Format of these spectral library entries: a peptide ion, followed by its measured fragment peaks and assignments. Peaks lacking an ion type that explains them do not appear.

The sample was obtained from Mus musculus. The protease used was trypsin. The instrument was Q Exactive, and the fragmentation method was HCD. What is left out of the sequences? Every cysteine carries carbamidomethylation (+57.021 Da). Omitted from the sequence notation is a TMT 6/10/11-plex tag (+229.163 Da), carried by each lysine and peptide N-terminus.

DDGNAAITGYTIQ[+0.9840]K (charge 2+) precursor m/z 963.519
230.170 -- 100 (intact tag), 345.197 -- 22 (b1), 376.276 -- 50 (y1), 460.225 -- 44 (b2), 505.319 -- 20 (y2), 618.406 -- 6 (y3), 631.288 -- 24 (b4), 674.327 -- 11 (a5),
702.327 -- 19 (b5), 773.361 -- 31 (b6), 955.011 -- 8 (p-NH3 2+), 1040.580 -- 7 (y7), 1041.589 -- 7 (y7 isotope), 1224.698 -- 6 (y9)
Estimated probability: 99%

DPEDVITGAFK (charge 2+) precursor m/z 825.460
120.081 -- 8 (Imm-F), 227.102 -- 5 (internal-PE), 230.170 -- 75 (intact tag), 342.129 -- 15 (internal-PED), 345.197 -- 100 (b1), 376.275 -- 38 (y1), 441.197 -- 7 (internal-PEDV), 523.344 -- 20 (y2),
571.292 -- 7 (b3), 594.381 -- 9 (y3), 651.402 -- 18 (y4), 686.319 -- 56 (b4), 752.449 -- 18 (y5), 785.387 -- 18 (b5), 865.536 -- 9 (y6), 898.470 -- 9 (b6),
964.599 -- 12 (y7), 1305.723 -- 16 (y10)
Estimated probability: 99%